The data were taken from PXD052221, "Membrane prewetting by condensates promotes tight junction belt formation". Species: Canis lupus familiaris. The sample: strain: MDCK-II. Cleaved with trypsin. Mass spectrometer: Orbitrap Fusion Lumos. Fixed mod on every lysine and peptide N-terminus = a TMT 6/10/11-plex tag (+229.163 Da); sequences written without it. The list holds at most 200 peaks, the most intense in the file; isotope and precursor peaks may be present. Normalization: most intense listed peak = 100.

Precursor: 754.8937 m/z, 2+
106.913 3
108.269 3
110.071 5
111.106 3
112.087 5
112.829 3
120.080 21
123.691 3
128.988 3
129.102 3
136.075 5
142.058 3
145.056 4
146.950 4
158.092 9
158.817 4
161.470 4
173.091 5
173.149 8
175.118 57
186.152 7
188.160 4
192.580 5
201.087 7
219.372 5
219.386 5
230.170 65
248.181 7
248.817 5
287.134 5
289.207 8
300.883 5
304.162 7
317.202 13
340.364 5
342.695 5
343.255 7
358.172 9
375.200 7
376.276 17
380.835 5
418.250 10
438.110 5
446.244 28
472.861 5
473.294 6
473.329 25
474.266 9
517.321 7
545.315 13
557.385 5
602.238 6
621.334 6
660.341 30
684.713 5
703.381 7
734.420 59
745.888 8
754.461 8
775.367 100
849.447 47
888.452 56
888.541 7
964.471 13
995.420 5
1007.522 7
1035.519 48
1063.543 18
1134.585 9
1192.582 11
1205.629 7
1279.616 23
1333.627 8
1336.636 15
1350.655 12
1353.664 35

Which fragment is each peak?
175.118 (y(1)); 304.162 (y(2)); 375.200 (y(3)); 474.266 (y(4)); 621.334 (y(5)); 734.420 (y(6)); 849.447 (y(7)); 964.471 (y(8)); 1063.543 (y(9)); 1192.582 (y(10)); 317.202 (b(1)); 446.244 (b(2)); 545.315 (b(3)); 660.341 (b(4)); 775.367 (b(5)); 888.452 (b(6)); 1035.519 (b(7)); 1134.585 (b(8)); 1205.629 (b(9)); 158.092 (y(1)-NH3); 287.134 (y(2)-NH3); 358.172 (y(3)-NH3); 289.207 (a(1)); 418.250 (a(2)); 517.321 (a(3)); 1007.522 (a(7)); 745.888 (prec-H2O++); 173.091 (int AE-CO); 201.087 (int AE); 112.087 (R-NH3 immonium); 120.080 (F immonium); 230.170 (tag ion)

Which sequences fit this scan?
{"SEVDDLFVAER": "confident"}